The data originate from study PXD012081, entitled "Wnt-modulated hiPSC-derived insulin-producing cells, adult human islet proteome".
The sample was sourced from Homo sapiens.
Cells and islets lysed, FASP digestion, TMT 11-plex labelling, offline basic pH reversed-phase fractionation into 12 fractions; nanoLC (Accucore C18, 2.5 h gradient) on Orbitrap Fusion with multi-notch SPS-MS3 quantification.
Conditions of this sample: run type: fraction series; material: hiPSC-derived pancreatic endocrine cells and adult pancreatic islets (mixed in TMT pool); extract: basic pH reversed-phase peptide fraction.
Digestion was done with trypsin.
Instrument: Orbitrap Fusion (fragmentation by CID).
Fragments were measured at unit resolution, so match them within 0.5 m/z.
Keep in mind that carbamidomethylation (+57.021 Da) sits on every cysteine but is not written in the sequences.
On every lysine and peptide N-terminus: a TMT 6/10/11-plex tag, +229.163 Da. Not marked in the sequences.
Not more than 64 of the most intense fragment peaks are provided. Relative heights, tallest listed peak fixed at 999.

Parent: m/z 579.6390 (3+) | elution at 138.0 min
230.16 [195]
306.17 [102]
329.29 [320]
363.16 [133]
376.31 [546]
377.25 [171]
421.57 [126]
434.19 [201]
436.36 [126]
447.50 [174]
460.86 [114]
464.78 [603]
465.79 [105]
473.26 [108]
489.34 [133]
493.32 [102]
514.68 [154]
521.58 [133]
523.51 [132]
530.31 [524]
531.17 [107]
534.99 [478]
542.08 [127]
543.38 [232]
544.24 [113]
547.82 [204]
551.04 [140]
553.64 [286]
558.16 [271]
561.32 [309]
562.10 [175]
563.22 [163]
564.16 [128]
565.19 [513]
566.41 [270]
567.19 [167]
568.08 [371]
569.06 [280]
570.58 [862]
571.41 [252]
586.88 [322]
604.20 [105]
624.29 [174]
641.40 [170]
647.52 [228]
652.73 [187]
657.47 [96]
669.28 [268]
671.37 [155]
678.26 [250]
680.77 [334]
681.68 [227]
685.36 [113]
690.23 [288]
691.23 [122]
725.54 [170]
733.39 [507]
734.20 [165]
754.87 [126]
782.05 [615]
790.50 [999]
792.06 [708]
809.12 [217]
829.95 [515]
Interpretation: LSLQQEMLMQMR
Chance of being right: 90%
Theoretical neutral mass: 1735.8986 Da
Mass error: -2.0 ppm
Matched intensity: 22%
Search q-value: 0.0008
Source protein: Calmodulin-regulated spectrin-associated protein 2 (CAMSAP2, Q08AD1)
Location: 912-923
Protein's organism: Homo sapiens
Measured neutral mass: 1735.895 Da
Residues the ladder does not order: L1-L3, Q5-E6
Annotation:
782.05 b(11)²⁺
464.78 b(6)²⁺
530.31 b(7)²⁺
565.19 y(4)
586.88 b(8)²⁺
678.26 y(5)
543.38 b(3)
434.19 y(3)
671.37 b(4)
544.24 b(3) 13C
306.17 y(2)